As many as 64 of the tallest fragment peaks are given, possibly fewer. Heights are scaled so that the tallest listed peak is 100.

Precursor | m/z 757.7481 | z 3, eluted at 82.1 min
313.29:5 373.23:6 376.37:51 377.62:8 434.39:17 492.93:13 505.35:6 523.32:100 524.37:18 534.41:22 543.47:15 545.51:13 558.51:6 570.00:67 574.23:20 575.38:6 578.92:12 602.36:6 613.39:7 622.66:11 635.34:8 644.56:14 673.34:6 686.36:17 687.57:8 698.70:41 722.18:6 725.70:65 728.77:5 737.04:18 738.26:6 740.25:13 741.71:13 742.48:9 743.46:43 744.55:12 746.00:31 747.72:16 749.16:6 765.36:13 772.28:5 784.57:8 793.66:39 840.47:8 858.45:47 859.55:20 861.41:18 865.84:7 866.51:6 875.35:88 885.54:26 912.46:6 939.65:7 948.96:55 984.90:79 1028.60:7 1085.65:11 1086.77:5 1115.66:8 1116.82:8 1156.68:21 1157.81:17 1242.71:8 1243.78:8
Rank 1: (tmt)-SEQPTLVTASK(ac)DGYFK(tmt) [99%]
Mods: a TMT 6/10/11-plex tag on the N-terminus, acetylation on K11 and a TMT 6/10/11-plex tag on K16; Molecular formula: C97[13C]8H165N21[15N]2O32; Mass error: +1.1 ppm; Intensity explained: 66%; Bonds covered: 12 of 15; Protein: WD repeat-containing protein 75 (WDR75, Q8IWA0); Precursor neutral mass: 2270.222 Da; Order taken from the database: S1-Q3, P4-T5
Fragment assignments: y1 at 376.37, y2 at 523.32, y3 at 686.36, y4 at 743.46, y5 at 858.45, y6 at 1028.60, y7 at 1115.66, y7++ at 558.51, y9++ at 644.56, b3 at 574.23, b5 at 772.28, b6 at 885.54, b7++ at 492.93, b8 at 1085.65, b8++ at 543.47, b9 at 1156.68, b9++ at 578.92, b10 at 1243.78, b10++ at 622.66, b12++ at 765.36, b13++ at 793.66, b14++ at 875.35, b15++ at 948.96, y2-H2O at 505.35, y9-H2O++ at 635.34, b9-H2O++ at 570.00, b10-H2O++ at 613.39, b13-H2O++ at 784.57, b15-H2O++ at 939.65, b8-H2O++ or y12+++ at 534.41, y2 iso1 at 524.37, b3 iso1 at 575.38, y4 iso1 at 744.55, y5 iso1 at 859.55, b8 iso1 at 1086.77, b9 iso1 at 1157.81

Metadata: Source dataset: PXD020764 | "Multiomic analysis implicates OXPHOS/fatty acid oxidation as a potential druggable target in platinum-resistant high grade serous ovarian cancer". Organism: Homo sapiens. Conditions of this sample: material: cells; health: high grade serous ovarian cancer; extract: acetyl-lysine peptide enrichment (acetylome); multiplexed conditions: cell line pairs (platinum-sensitive and resistant), carboplatin 8 h, 24 h or vehicle, plus bridge channel. The proteins underwent trypsin digestion. The instrument in this experiment was Orbitrap Fusion; ions were fragmented by CID. Fragment masses are of low resolution, good to about 0.5 m/z.